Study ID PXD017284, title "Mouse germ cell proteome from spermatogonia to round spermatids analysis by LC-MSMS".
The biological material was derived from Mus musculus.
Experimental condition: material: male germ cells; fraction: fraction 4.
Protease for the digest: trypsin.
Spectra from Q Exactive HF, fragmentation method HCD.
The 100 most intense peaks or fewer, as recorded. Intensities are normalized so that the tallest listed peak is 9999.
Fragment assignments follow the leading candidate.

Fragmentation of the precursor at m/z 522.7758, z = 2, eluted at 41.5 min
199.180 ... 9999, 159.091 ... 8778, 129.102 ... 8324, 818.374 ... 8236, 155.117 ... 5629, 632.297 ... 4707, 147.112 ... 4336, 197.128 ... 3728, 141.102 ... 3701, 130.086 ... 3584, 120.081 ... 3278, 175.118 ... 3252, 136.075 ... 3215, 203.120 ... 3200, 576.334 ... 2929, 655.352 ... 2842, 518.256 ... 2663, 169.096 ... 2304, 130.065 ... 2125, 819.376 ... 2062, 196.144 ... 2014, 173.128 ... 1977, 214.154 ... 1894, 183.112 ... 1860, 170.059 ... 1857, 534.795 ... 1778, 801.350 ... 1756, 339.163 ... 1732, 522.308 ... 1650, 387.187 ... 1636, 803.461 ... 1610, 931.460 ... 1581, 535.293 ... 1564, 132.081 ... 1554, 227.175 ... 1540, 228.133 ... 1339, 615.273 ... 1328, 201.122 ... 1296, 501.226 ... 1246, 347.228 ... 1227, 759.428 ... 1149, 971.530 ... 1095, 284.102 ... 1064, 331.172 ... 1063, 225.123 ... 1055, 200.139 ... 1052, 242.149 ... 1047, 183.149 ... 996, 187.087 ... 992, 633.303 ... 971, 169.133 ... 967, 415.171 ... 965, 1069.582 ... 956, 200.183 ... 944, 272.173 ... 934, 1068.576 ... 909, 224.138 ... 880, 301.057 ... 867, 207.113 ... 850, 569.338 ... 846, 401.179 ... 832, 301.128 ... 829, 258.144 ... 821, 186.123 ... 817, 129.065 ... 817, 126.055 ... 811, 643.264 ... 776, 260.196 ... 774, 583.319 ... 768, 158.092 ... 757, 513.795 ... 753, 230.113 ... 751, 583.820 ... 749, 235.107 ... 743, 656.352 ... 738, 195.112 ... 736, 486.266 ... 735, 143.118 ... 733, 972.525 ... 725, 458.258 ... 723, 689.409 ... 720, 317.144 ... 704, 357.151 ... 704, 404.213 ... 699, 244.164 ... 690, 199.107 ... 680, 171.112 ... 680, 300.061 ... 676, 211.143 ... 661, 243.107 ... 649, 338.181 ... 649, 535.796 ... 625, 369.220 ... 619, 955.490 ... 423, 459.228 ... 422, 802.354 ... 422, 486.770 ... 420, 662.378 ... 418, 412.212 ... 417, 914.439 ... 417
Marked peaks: 147.112 [y1], 404.213 [y3], 518.256 [y4], 632.297 [y5], 818.374 [y6], 931.460 [y7], 227.175 [b2], 129.102 [y1-H2O], 130.086 [y1-NH3], 258.144 [y2-H2O], 387.187 [y3-NH3], 501.226 [y4-NH3], 615.273 [y5-NH3], 801.350 [y6-NH3], 401.179 [y6-NH3²⁺], 914.439 [y7-NH3], 199.180 [a2], 357.151 [int(NNQ)], 415.171 [int(WNN)], 159.091 [imm(W)], 200.183 [a2+i], 633.303 [y5+i], 802.354 [y6-NH3+i], 819.376 [y6+i]
Suggested sequence: LLWNNQEK
Confidence: 99%
Chemical formula: C47H73N13O14
Monoisotopic mass: 1043.5400 Da
Explained intensity: 41%
Bond coverage: 6 of 7
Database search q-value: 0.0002
Protein's organism: Mus musculus
Precursor neutral mass: 1043.537 Da